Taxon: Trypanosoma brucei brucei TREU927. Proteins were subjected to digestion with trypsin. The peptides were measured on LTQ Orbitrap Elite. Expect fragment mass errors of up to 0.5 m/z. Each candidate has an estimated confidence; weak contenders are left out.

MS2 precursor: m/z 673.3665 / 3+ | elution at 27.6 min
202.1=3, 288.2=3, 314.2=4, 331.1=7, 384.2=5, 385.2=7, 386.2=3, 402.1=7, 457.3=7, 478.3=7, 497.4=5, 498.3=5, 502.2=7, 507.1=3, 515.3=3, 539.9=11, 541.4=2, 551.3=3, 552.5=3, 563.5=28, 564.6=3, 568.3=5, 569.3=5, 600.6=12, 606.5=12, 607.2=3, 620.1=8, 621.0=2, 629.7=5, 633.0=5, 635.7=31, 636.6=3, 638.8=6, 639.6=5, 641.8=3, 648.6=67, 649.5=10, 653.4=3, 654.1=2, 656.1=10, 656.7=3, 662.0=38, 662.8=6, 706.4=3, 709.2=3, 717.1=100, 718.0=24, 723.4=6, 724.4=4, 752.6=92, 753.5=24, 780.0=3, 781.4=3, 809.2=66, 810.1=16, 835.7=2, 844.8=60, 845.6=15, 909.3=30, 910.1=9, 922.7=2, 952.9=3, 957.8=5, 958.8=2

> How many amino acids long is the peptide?
Residues: 19.

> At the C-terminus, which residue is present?
R (arginine).

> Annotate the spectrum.
717.1 (y13++); 752.6 (y14++); 648.6 (y12++); 809.2 (y15++); 844.8 (y16++); 635.7 (y18+++); 909.3 (y17++); 563.5 (y10++ or y16+++); 600.6 (y17-H2O+++); 606.5 (y17+++); 539.9 (y15+++); 620.1 (y11++); 402.1 (b4+); 331.1 (b3+); 457.3 (y4+); 723.4 (b7+); 569.3 (b6-NH3+); 202.1 (b2+); 515.3 (b5+); 781.4 (b15++)

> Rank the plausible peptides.
NSEALAHGLLQTGLRPGQR - almost certain

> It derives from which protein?
AMP-dependent synthetase/ligase domain-containing protein (Tb06.4M18.120, Q584V5), residues 98 to 116.

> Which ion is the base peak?
Ion: y13++. m/z: 717.1. Corresponds to the last 13 residues (HGLLQTGLRPGQR), charge 2+.

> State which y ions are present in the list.
y4, y11, y12, y13, y14, y15, y16, y17 and y18.

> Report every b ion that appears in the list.
b2, b3, b4, b5, b7 and b15.